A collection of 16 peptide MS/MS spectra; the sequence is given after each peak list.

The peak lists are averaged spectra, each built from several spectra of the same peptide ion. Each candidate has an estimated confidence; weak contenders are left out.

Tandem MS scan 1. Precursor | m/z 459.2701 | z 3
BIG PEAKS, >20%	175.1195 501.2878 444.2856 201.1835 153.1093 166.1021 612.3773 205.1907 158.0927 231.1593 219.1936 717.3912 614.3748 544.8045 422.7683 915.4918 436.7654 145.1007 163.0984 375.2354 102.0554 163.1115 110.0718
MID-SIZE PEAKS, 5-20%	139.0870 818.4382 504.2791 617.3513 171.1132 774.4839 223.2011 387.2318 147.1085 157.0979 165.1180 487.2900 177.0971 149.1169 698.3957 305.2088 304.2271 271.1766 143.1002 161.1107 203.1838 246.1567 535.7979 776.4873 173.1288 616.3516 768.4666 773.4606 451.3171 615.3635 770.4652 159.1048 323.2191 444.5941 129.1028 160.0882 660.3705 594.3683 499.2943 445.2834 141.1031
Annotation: y_1 +R at 175.1195, y_3 +SL at 375.2354, y_4 +E at 504.2791, y_6 +GV at 660.3705, y_7 +G at 717.3912, y_8 +T at 818.4382, y_9 +P at 915.4918, b_1^2+ +[iTRAQ8plex]-R at 231.1593, b_5 at 773.4606, b_5^2+ at 387.2318, b_6^2+ +V at 436.7654, b_7^2+ +E at 501.2878, b_8^2+ +S at 544.8045, y_1-NH3 at 158.0927, y_2-NH3 at 271.1766, b_8-H2O^2+ at 535.7979, immonium E at 102.0554, cleaved tag at 305.2088
Interpretation: [iTRAQ8plex]-RPTGGVESLR
Confidence: confident, 99%
Intensity explained: 36% | Cleavages seen: 9 of 9 | Order taken from the database: none

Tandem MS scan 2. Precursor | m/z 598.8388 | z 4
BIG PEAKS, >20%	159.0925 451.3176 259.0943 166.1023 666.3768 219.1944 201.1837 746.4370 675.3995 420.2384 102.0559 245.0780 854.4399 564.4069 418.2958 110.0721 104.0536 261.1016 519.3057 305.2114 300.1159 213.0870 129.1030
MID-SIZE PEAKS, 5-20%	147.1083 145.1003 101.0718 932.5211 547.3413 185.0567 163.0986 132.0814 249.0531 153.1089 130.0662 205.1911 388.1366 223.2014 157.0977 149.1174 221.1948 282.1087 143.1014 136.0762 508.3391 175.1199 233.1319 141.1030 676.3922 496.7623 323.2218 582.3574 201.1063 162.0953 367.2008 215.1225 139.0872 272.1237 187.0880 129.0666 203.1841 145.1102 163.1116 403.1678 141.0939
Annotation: y_1 +K[iTRAQ8plex] at 451.3176, y_2 +I at 564.4069, b_1 +[iTRAQ8plex]-L at 418.2958, b_2 +E at 547.3413, b_3 +Q at 675.3995, b_4 +A at 746.4370, b_5 +W at 932.5211, internal-PDS-H2O at 282.1087, internal-PDS at 300.1159, immonium Q at 101.0718, immonium E at 102.0559, immonium W at 159.0925, cleaved tag at 305.2114, b_3 13C at 676.3922
Interpretation: [iTRAQ8plex]-LEQAWPDSLADGQLIK[iTRAQ8plex]
Confidence: probable, 90%
Intensity explained: 35% | Cleavages seen: 7 of 15 | Order taken from the database: P6-L14

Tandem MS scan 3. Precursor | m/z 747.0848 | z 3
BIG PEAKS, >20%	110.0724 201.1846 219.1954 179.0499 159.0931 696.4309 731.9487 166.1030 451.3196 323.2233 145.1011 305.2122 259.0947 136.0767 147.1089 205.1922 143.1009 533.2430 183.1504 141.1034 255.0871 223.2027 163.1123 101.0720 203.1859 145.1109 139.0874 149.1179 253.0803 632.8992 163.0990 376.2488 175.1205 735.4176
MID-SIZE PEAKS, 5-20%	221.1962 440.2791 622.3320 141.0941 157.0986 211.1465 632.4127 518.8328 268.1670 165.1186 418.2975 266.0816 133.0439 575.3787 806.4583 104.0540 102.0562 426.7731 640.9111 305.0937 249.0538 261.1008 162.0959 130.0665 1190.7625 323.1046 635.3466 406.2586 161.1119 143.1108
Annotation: y_1 +C[Carbamidomethyl] at 179.0499, y_2 +S at 266.0816, y_3 +G at 323.1046, y_5 +PL at 533.2430, b_2^2+ +[iTRAQ8plex]-K[iTRAQ8plex]D at 426.7731, b_4^2+ +LA at 518.8328, b_5^2+ +L at 575.3787, b_6^2+ +N at 632.4127, b_7^2+ +Q at 696.4309, b_8^2+ +A at 731.9487, y_3-H2O at 305.0937, immonium Q at 101.0720, immonium M at 104.0540, immonium C(cam) at 133.0439, cleaved tag at 305.2122
Interpretation: [iTRAQ8plex]-K[iTRAQ8plex]DLALNQAMIPLGSC[Carbamidomethyl]
Confidence: confident, 99%
Intensity explained: 23% | Cleavages seen: 10 of 14 | Order taken from the database: K1-D2, L3-A4, M9-I10, P11-L12

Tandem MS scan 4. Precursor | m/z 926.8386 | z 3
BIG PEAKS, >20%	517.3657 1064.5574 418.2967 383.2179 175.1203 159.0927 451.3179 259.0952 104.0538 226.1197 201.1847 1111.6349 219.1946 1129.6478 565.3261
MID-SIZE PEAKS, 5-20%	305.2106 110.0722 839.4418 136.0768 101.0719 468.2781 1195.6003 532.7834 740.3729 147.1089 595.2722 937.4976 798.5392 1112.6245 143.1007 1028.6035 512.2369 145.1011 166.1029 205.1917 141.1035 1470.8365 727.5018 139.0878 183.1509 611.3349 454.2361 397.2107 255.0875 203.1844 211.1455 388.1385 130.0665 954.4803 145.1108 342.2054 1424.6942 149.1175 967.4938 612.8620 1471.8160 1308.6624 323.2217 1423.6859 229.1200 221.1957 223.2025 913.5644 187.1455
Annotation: y_1 +R at 175.1203, y_3 +AH at 383.2179, y_5 +ID at 611.3349, y_6 +E at 740.3729, y_7 +V at 839.4418, y_8 +Q at 967.4938, y_9 +P at 1064.5574, y_9^2+ at 532.7834, y_10 +M at 1195.6003, y_11 +L at 1308.6624, y_12 +D at 1423.6859, b_1 +[iTRAQ8plex]-I at 418.2967, b_2 +V at 517.3657, b_4 +PL at 727.5018, b_5 +A at 798.5392, b_6 +D at 913.5644, b_7 +D at 1028.6035, b_8 +T at 1129.6478, b_11 +ILD at 1470.8365, b_8-H2O at 1111.6349, internal-PL-CO at 183.1509, internal-PL at 211.1455, internal-PQ at 226.1197, internal-LD at 229.1200, internal-ILD at 342.2054, internal-PLAD at 397.2107, internal-PQVE at 454.2361, internal-PLADD at 512.2369, immonium Q at 101.0719, immonium M at 104.0538, immonium H at 110.0722, cleaved tag at 305.2106, b_8-H2O 13C at 1112.6245, y_12 13C at 1424.6942, b_11 13C at 1471.8160
Interpretation: [iTRAQ8plex]-IVPLADDTILDLMPQVEIDAHR
Confidence: confident, 99%
Intensity explained: 64% | Cleavages seen: 17 of 21 | Order taken from the database: P3-L4, I18-D19, A20-H21

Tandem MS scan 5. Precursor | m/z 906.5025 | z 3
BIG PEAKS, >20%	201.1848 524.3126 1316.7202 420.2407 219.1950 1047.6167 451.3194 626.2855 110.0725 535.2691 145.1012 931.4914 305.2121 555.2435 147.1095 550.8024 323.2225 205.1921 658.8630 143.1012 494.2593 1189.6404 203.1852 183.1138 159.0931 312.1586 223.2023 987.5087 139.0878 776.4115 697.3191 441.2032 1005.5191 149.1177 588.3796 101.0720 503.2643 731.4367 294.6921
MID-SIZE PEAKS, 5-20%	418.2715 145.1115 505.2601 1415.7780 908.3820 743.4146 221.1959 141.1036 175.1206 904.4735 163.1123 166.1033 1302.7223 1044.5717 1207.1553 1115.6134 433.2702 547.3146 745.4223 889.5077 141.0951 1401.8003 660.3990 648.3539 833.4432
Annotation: y_1 +K[iTRAQ8plex] at 451.3194, y_4^2+ +RVE at 418.2715, y_6 +PD at 1047.6167, y_6^2+ at 524.3126, y_9 +PGD at 1316.7202, y_9^2+ at 658.8630, y_10 +V at 1415.7780, b_1 +[iTRAQ8plex]-N[Deamidated] at 420.2407, b_2 +D at 535.2691, b_3 +L at 648.3539, b_4 +Q at 776.4115, b_5 +G at 833.4432, b_6 +A at 904.4735, b_7 +T at 1005.5191, b_9 +LA at 1189.6404, b_10 +I at 1302.7223, b_11 +V at 1401.8003, b_7-H2O at 987.5087, immonium Q at 101.0720, cleaved tag at 305.2121
Interpretation: [iTRAQ8plex]-N[Deamidated]DLQGATLAIVPGDPDRVEK[iTRAQ8plex]
Confidence: confident, 99%
Intensity explained: 38% | Cleavages seen: 13 of 19 | Order taken from the database: L8-A9, P12-D14, P15-D16, R17-E19

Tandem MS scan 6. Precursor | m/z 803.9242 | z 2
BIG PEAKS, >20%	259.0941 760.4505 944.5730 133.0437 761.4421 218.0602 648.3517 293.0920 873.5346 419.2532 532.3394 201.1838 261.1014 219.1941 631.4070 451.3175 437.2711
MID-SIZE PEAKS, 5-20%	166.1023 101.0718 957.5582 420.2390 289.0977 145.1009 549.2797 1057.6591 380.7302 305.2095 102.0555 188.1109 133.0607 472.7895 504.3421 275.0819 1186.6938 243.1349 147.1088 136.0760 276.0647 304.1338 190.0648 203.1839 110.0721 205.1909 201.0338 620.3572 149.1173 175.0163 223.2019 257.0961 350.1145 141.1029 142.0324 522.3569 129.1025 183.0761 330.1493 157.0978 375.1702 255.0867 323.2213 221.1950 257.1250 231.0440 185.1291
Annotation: y_1 +N at 133.0607, y_2 +C[Carbamidomethyl] at 293.0920, y_3 +G at 350.1145, b_1 +[iTRAQ8plex]-N at 419.2532, b_2 +I at 532.3394, b_3 +V at 631.4070, b_4 +E at 760.4505, b_5 +L at 873.5346, b_6 +A at 944.5730, b_7 +I at 1057.6591, b_8 +E at 1186.6938, y_2-H2O at 275.0819, y_2-NH3 at 276.0647, a_2 at 504.3421, internal-AGC[Carbamidomethyl] at 289.0977, immonium E at 102.0555, immonium C(cam) at 133.0437, cleaved tag at 305.2095, b_4 13C at 761.4421
Interpretation: [iTRAQ8plex]-NIVELAIEAGC[Carbamidomethyl]N
Confidence: confident, 99%
Intensity explained: 41% | Cleavages seen: 11 of 11 | Order taken from the database: none

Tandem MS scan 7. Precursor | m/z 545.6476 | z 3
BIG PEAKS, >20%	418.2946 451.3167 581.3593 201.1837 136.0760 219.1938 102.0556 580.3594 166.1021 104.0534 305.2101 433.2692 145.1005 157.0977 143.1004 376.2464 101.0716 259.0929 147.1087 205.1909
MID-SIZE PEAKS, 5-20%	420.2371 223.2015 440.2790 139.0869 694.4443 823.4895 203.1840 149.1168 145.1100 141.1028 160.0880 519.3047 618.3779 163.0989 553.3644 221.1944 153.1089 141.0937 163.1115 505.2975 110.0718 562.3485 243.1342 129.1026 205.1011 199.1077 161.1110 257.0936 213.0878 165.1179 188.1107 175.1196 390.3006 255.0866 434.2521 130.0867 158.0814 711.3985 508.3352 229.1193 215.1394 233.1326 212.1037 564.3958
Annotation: y_1 +K[iTRAQ8plex] at 451.3167, y_2 +E at 580.3594, y_3 +M at 711.3985, b_1 +[iTRAQ8plex]-L at 418.2946, b_2 +Y at 581.3593, b_3 +I at 694.4443, b_4 +E at 823.4895, y_2-H2O at 562.3485, a_1 at 390.3006, a_2 at 553.3644, immonium E at 102.0556, immonium M at 104.0534, immonium Y at 136.0760, cleaved tag at 305.2101
Interpretation: [iTRAQ8plex]-LYIETMEK[iTRAQ8plex]
Confidence: confident, 99%
Intensity explained: 39% | Cleavages seen: 7 of 7 | Order taken from the database: none

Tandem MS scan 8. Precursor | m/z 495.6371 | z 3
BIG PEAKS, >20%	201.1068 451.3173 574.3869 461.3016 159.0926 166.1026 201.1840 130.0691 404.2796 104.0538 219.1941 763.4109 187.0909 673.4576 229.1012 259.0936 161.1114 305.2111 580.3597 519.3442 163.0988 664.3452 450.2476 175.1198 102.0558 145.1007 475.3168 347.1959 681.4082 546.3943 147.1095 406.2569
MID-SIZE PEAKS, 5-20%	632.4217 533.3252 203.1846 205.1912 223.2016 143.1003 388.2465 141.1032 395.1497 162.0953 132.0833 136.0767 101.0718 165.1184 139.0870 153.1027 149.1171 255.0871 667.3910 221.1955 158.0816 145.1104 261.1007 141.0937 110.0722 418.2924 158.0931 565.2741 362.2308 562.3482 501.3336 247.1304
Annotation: y_1 +K[iTRAQ8plex] at 451.3173, y_2 +E at 580.3597, y_3 +T at 681.4082, b_1 +[iTRAQ8plex]-V at 404.2796, b_2 +G at 461.3016, b_3 +L at 574.3869, b_4 +V at 673.4576, y_2-H2O at 562.3482, a_3 at 546.3943, immonium E at 102.0558, immonium M at 104.0538, cleaved tag at 305.2111
Interpretation: [iTRAQ8plex]-VGLVMTEK[iTRAQ8plex]
Confidence: confident, 99%
Intensity explained: 31% | Cleavages seen: 7 of 7 | Order taken from the database: none

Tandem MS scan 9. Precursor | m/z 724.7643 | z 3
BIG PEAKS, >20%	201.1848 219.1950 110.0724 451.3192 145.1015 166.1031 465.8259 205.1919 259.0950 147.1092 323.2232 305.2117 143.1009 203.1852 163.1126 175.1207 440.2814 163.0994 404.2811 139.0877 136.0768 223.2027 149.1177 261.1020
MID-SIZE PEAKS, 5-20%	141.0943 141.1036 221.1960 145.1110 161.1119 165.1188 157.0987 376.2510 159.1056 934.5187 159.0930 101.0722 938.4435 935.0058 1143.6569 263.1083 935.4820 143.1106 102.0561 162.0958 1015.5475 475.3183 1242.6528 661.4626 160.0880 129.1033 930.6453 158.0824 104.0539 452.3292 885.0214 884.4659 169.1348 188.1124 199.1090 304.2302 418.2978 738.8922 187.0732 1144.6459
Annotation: y_1 +K[iTRAQ8plex] at 451.3192, y_3 +PL at 661.4626, y_5 +IR at 930.6453, y_5^2+ at 465.8259, y_12^2+ at 885.0214, b_1 +[iTRAQ8plex]-V at 404.2811, b_2 +A at 475.3183, b_8 at 1242.6528, immonium E at 102.0561, immonium H at 110.0724, cleaved tag at 305.2117, y_1 13C at 452.3292
Interpretation: [iTRAQ8plex]-VAHEC[Carbamidomethyl]ILDIRPLK[iTRAQ8plex]
Confidence: probable, 90%
Intensity explained: 20% | Cleavages seen: 5 of 12 | Order taken from the database: H3-D8, I9-R10, P11-L12

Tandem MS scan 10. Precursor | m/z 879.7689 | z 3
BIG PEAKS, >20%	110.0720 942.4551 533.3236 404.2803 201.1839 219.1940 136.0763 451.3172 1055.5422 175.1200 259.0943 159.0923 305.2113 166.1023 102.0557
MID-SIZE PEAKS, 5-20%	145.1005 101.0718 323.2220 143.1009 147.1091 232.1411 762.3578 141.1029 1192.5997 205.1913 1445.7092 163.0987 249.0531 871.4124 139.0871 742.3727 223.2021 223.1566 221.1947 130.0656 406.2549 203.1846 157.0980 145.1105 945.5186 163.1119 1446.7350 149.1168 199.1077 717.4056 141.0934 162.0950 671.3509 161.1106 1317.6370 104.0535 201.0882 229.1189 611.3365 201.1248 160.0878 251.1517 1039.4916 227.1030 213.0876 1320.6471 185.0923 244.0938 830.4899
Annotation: y_1 +R at 175.1200, y_5 at 611.3365, y_6 +M at 742.3727, y_7 +E at 871.4124, y_8 +A at 942.4551, y_9 +I at 1055.5422, y_10 +H at 1192.5997, y_11 +Q at 1320.6471, b_1 +[iTRAQ8plex]-V at 404.2803, b_2 +E at 533.3236, b_4 +PS at 717.4056, b_5 +I at 830.4899, b_6 +D at 945.5186, b_9 +NEE at 1317.6370, b_10 +Q at 1445.7092, immonium Q at 101.0718, immonium E at 102.0557, immonium M at 104.0535, immonium H at 110.0720, cleaved tag at 305.2113, b_10 13C at 1446.7350
Interpretation: [iTRAQ8plex]-VEPSIDNEEQHIAEMAAFFR
Confidence: confident, 99%
Intensity explained: 45% | Cleavages seen: 13 of 19 | Order taken from the database: P3-S4, N7-E9, A16-F19

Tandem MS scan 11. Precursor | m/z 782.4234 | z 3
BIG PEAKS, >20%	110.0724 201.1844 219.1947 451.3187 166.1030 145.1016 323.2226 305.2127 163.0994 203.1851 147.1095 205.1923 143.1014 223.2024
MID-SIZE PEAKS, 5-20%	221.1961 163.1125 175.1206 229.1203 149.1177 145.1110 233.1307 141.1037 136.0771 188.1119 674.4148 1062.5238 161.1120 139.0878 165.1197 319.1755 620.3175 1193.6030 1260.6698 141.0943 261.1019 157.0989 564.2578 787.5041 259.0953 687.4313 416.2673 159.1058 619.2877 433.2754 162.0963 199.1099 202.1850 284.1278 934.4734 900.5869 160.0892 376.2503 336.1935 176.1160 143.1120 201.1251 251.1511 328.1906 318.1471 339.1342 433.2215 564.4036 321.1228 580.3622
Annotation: y_1 +K[iTRAQ8plex] at 451.3187, y_8 at 1193.6030, b_1 +[iTRAQ8plex]-Q at 433.2754, b_4 +VAA at 674.4148, b_5 +I at 787.5041, b_6 +L at 900.5869, immonium H at 110.0724, cleaved tag at 305.2127
Interpretation: [iTRAQ8plex]-QVAAILHDPEASENDK[iTRAQ8plex]
Confidence: probable, 90%
Intensity explained: 21% | Cleavages seen: 6 of 15 | Order taken from the database: V2-A4, H7-D8, P9-D15

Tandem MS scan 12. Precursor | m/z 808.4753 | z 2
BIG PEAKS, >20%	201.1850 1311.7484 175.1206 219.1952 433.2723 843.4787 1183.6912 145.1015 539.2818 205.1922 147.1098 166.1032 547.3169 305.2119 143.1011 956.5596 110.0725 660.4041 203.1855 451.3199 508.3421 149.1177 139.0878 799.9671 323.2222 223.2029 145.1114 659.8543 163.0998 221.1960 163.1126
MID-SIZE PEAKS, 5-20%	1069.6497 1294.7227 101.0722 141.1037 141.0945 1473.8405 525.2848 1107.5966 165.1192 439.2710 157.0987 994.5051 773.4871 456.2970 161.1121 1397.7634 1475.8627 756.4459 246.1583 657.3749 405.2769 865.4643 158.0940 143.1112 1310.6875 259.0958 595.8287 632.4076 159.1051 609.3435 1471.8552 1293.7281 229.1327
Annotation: y_1 +R at 175.1206, y_2 +A at 246.1583, y_4 +PI at 456.2970, y_6 +NS at 657.3749, y_7 +V at 756.4459, y_8 +S at 843.4787, y_9 +I at 956.5596, y_10 +L at 1069.6497, y_11 +N at 1183.6912, b_1 +[iTRAQ8plex]-Q at 433.2723, b_2 +N at 547.3169, b_3 +L at 660.4041, b_4 +I at 773.4871, y_1-NH3 at 158.0940, y_2-NH3 at 229.1327, y_4-NH3 at 439.2710, a_1 at 405.2769, a_3 at 632.4076, p-NH3^2+ at 799.9671, immonium Q at 101.0722, cleaved tag at 305.2119
Interpretation: [iTRAQ8plex]-QNLISVNSPIAR
Confidence: confident, 99%
Intensity explained: 33% | Cleavages seen: 9 of 11 | Order taken from the database: N7-S8, P9-I10

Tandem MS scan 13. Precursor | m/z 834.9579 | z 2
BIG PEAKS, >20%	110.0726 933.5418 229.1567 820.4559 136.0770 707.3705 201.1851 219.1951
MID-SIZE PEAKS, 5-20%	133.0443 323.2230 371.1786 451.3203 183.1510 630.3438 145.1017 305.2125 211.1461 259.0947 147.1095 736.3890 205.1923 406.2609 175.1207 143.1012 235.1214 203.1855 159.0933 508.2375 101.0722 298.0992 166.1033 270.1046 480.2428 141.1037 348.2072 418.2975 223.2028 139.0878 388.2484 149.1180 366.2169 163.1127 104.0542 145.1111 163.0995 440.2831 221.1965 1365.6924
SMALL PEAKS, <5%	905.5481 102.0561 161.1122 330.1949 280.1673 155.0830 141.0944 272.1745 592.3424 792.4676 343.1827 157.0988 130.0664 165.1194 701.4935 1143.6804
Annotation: y_2 +PL at 229.1567, y_3 +H at 366.2169, y_6 +PLC[Carbamidomethyl] at 736.3890, b_1 +[iTRAQ8plex]-T at 406.2609, b_2 +W at 592.3424, b_3 +D at 707.3705, b_4 +L at 820.4559, b_5 +I at 933.5418, b_7 +PL at 1143.6804, y_2-H2O at 211.1461, y_3-H2O at 348.2072, y_4-H2O at 508.2375, a_4 at 792.4676, a_5 at 905.5481, internal-PLC[Carbamidomethyl] at 371.1786, immonium H at 110.0726, immonium C(cam) at 133.0443, immonium W at 159.0933, cleaved tag at 305.2125
Interpretation: [iTRAQ8plex]-TWDLIPLC[Carbamidomethyl]HPL
Confidence: confident, 99%
Intensity explained: 48% | Cleavages seen: 8 of 10 | Order taken from the database: P6-L7, P10-L11

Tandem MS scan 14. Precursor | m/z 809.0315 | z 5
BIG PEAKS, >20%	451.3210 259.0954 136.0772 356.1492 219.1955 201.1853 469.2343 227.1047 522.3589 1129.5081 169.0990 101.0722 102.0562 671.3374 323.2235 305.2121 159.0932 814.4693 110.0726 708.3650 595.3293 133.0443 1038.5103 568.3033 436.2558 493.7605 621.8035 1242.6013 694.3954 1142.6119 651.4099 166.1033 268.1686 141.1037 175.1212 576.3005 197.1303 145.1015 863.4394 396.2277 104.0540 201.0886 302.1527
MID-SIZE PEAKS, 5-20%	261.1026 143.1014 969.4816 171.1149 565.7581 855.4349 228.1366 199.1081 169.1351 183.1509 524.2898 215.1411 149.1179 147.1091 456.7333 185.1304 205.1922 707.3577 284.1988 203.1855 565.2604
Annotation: y_1 +K[iTRAQ8plex] at 451.3210, y_2 +A at 522.3589, y_3 +E at 651.4099, y_4 +Y at 814.4693, y_7 +AEQ at 1142.6119, b_1 +[iTRAQ8plex]-M at 436.2558, b_5 at 708.3650, b_6 +F at 855.4349, b_8 +GG at 969.4816, b_9 +C[Carbamidomethyl] at 1129.5081, b_10 +I at 1242.6013, internal-VPA at 268.1686, internal-IVA at 284.1988, internal-PEE at 356.1492, internal-PAVQ at 396.2277, internal-IPEE at 469.2343, internal-PAVQQ at 524.2898, internal-PEELV at 568.3033, internal-PAVQQA at 595.3293, immonium Q at 101.0722, immonium E at 102.0562, immonium M at 104.0540, immonium C(cam) at 133.0443, immonium Y at 136.0772, cleaved tag at 305.2121
Interpretation: [iTRAQ8plex]-MTGGGFGGC[Carbamidomethyl]IVALIPEELVPAVQQAVAEQYEAK[iTRAQ8plex]
Confidence: probable, 90%
Intensity explained: 46% | Cleavages seen: 11 of 32 | Order taken from the database: T2-G5, V11-V26, A27-Q29

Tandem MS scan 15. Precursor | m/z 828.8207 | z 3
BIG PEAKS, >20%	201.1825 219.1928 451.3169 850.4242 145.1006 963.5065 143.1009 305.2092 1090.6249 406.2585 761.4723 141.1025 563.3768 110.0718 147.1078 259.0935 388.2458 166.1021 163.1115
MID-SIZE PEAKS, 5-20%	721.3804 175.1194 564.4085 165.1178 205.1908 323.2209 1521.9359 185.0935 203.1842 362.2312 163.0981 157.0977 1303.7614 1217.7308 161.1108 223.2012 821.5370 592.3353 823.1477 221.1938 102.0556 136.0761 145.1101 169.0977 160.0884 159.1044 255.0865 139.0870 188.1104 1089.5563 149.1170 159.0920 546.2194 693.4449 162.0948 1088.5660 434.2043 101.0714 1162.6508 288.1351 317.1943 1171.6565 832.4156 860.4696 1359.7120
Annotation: y_1 +K[iTRAQ8plex] at 451.3169, y_2 +L at 564.4085, y_3 +E at 693.4449, y_4^2+ +K[iTRAQ8plex] at 563.3768, y_8 at 1521.9359, y_8^2+ at 761.4723, b_1 +[iTRAQ8plex]-T at 406.2585, b_2 +W at 592.3353, b_3 +E at 721.3804, b_4 +E at 850.4242, b_5 +I at 963.5065, b_9 at 1359.7120, b_4-H2O at 832.4156, p-NH3^3+ at 823.1477, immonium E at 102.0556, immonium W at 159.0920, cleaved tag at 305.2092
Interpretation: [iTRAQ8plex]-TWEEIPALDK[iTRAQ8plex]ELK[iTRAQ8plex]
Confidence: confident, 99%
Intensity explained: 30% | Cleavages seen: 9 of 12 | Order taken from the database: P6-D9

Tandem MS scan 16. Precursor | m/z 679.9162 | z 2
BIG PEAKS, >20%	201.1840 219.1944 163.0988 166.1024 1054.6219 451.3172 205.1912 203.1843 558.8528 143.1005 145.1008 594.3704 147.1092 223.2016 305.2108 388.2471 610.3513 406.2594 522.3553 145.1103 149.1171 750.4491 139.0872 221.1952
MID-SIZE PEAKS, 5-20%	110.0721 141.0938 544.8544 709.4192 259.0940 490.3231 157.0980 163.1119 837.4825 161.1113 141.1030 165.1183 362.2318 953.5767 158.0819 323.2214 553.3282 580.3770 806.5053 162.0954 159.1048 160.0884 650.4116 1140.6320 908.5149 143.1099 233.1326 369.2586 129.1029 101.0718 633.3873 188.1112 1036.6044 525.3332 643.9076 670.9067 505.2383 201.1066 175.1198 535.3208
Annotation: y_1 +K[iTRAQ8plex] at 451.3172, y_2 +A at 522.3553, y_3 +Q at 650.4116, y_5 +GV at 806.5053, y_6 +F at 953.5767, b_1 +[iTRAQ8plex]-T at 406.2594, b_2 +F at 553.3282, b_3 +G at 610.3513, b_4 +V at 709.4192, b_5 +Q at 837.4825, b_6 +A at 908.5149, y_3-NH3 at 633.3873, b_2-H2O at 535.3208, a_2 at 525.3332, p-H2O^2+ at 670.9067, immonium Q at 101.0718, cleaved tag at 305.2108
Interpretation: [iTRAQ8plex]-TFGVQAK[iTRAQ8plex]
Confidence: confident, 99%
Intensity explained: 20% | Cleavages seen: 6 of 6 | Order taken from the database: none

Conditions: The biological source of the sample is Escherichia coli. Frag. method: HCD.